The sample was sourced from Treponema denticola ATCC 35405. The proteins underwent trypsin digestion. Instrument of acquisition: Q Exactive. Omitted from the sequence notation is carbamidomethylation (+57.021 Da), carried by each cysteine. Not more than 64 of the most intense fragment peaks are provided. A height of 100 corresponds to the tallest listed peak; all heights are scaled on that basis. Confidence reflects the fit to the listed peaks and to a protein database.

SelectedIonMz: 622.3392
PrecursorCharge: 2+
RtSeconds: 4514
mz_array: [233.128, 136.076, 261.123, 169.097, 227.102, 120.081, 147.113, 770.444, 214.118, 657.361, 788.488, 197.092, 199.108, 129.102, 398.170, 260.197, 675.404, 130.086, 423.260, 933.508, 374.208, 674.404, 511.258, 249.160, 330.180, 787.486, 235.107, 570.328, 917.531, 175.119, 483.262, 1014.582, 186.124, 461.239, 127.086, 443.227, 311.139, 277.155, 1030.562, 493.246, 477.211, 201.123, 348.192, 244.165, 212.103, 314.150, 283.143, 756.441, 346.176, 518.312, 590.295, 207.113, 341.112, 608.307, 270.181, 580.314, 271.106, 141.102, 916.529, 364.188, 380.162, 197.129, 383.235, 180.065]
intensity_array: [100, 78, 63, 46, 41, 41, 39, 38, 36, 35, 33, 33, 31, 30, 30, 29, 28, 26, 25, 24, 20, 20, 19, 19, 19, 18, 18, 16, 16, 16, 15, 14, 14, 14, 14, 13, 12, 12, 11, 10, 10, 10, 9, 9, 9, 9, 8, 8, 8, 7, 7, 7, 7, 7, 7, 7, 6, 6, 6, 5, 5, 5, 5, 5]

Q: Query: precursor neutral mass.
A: With 1.00728 as the proton mass, (m/z − 1.00728) × 2 = 1242.664 Da.

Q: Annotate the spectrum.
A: 147.11 (y1 +K); 260.20 (y2 +L); 423.26 (y3 +Y); 570.33 (y4 +F); 657.36 (y5 +S); 770.44 (y6 +L); 933.51 (y7 +Y); 1030.56 (y8 +P); 214.12 (b2 +VN); 129.10 (y1-H2O); 130.09 (y1-NH3); 197.09 (b2-NH3); 186.12 (a2); 330.18 (internal-LSF-H2O); 346.18 (internal-YLS-H2O); 348.19 (internal-LSF); 364.19 (internal-YLS); 374.21 (internal-PYL); 380.16 (internal-SFY-H2O); 398.17 (internal-SFY); 461.24 (internal-PYLS); 511.26 (internal-YLSF); 608.31 (internal-PYLSF); 120.08 (Imm-F); 136.08 (Imm-Y)

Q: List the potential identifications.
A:
  VNPYLSFYLK (99%)

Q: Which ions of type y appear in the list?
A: y1, y2, y3, y4, y5, y6, y7 and y8.

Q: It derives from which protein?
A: Uncharacterized protein (TDE_1480, Q73MM8), residues 87 to 96.